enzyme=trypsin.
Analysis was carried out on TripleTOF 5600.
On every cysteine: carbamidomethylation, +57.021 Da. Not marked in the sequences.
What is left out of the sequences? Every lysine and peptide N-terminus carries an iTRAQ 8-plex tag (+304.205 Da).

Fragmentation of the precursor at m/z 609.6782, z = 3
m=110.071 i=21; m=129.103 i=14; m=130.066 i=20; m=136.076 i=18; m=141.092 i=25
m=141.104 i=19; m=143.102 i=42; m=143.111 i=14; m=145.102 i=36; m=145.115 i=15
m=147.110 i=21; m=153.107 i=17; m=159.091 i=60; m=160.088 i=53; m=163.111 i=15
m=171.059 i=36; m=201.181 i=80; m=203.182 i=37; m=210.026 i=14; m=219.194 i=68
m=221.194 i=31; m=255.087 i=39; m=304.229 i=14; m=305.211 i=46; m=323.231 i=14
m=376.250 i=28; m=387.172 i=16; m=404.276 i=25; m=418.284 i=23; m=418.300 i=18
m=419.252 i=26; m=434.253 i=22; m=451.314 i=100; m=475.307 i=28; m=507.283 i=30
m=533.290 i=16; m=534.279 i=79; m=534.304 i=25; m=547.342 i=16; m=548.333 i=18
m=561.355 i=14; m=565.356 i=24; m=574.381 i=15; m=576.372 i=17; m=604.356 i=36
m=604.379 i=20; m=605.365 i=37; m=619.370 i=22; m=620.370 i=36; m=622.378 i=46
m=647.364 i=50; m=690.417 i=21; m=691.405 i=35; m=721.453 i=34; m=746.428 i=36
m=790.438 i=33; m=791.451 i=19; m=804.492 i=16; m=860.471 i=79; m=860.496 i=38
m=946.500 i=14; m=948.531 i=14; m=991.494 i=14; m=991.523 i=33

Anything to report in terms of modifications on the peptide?
None.

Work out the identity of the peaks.
451.314 → y1
376.250 → b1
507.283 → b2
620.370 → b3
691.405 → b4
804.492 → b5
159.091 → W immonium
305.211 → whole tag

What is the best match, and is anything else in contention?
AMLAIEEWQK - high, 99%
Further peaks fit a co-eluting peptide: NDIVNMLVGNK [z=3] - b2 534.279, y2 565.356, y3 622.378, b3 647.364, b4 746.428, b5 860.471